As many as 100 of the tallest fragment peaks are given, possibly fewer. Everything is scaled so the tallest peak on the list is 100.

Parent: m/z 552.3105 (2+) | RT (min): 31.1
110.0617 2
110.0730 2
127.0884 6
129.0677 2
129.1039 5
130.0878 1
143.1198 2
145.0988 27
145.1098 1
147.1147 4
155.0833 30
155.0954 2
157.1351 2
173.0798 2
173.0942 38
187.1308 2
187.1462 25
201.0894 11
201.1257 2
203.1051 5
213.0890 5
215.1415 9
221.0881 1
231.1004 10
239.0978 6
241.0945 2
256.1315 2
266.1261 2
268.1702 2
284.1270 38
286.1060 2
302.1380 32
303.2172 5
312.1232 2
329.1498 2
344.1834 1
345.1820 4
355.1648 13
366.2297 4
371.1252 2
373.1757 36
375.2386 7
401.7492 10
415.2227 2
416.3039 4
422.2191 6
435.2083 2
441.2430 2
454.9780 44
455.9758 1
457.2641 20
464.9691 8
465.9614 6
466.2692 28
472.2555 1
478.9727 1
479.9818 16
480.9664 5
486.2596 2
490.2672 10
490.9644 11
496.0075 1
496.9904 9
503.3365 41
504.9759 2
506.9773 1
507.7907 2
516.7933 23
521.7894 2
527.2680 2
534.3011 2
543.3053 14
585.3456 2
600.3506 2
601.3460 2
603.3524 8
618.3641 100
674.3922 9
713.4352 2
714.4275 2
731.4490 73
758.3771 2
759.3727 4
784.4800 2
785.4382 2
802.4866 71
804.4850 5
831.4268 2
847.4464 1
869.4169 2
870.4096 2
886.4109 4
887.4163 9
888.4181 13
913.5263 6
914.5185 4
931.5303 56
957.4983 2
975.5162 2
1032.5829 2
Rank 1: ATEAIDSLRK
Confidence: firm
Alternatives: none
Mods: none
Molecular formula: C46H82N14O17
Protein: F-box only protein 28 (FBXO28, Q9NVF7)
Position in protein: 351-360
Species: Homo sapiens
Precursor neutral mass: 1102.606 Da
Stretches of unproven order: none
Peak identities: y1 = 147.1147 | y2 = 303.2172 | y3 = 416.3039 | y4 = 503.3365 | y5 = 618.3641 | y6 = 731.4490 | y6^2+ = 366.2297 | y7 = 802.4866 | y7^2+ = 401.7492 | y8 = 931.5303 | y8^2+ = 466.2692 | y9 = 1032.5829 | y9^2+ = 516.7933 | b2 = 173.0942 | b3 = 302.1380 | b4 = 373.1757 | b5 = 486.2596 | y1-18 = 129.1039 | y1-17 = 130.0878 | y5-18 = 600.3506 | y6-18 = 713.4352 | y6-17 = 714.4275 | y7-18 = 784.4800 | y8-18 = 913.5263 | y8-18^2+ = 457.2641 | y9-18^2+ = 507.7907 | b2-18 = 155.0833 | b3-18 = 284.1270 | b4-18 = 355.1648 | a2 = 145.0988 | a4 = 345.1820 | p-18^2+ = 543.3053 | EA internal = 201.0894 | SL internal = 201.1257 | TE-28 internal = 203.1051 | TE-18 internal = 213.0890 | TE internal = 231.1004 | TEAI internal = 415.2227 | DSLR internal = 472.2555

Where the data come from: Sample from Homo sapiens. The proteins had been digested by trypsin. Fragmented using HCD.